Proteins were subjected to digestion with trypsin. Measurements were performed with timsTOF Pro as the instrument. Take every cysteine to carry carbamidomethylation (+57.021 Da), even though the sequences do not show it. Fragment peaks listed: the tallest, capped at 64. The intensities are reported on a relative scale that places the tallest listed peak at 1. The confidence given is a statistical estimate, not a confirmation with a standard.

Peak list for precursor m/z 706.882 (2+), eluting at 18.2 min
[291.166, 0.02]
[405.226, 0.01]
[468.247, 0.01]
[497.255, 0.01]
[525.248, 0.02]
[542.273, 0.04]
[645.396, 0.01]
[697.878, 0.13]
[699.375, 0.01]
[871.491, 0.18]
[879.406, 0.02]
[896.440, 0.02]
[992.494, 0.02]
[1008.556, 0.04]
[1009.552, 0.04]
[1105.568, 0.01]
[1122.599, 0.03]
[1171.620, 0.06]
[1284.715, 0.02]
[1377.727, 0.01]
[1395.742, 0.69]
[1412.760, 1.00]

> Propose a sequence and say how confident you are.
1. QLYHPEQIISGK (prob. 0.99)

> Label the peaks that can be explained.
y3 = 291.166, int PEQI = 468.247, b4-NH3 = 525.248, b4 = 542.273, y6 = 645.396, p-H2O++ = 697.878, y8 = 871.491, b7-NH3 = 879.406, b7 = 896.440, b8-NH3 = 992.494, y9 = 1008.556, y9 M+1 = 1009.552, b9-NH3 = 1105.568, b9 = 1122.599, y10 = 1171.620, y11 = 1284.715, p = 1412.760

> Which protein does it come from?
Tubulin alpha chain (AM587_10009788, A0A0W8CX02), residues 85 to 96 (other genes whose proteins hold it: 25).

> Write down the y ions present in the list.
y3, y6, y8, y9, y10 and y11.

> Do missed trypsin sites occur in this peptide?
Count: 0.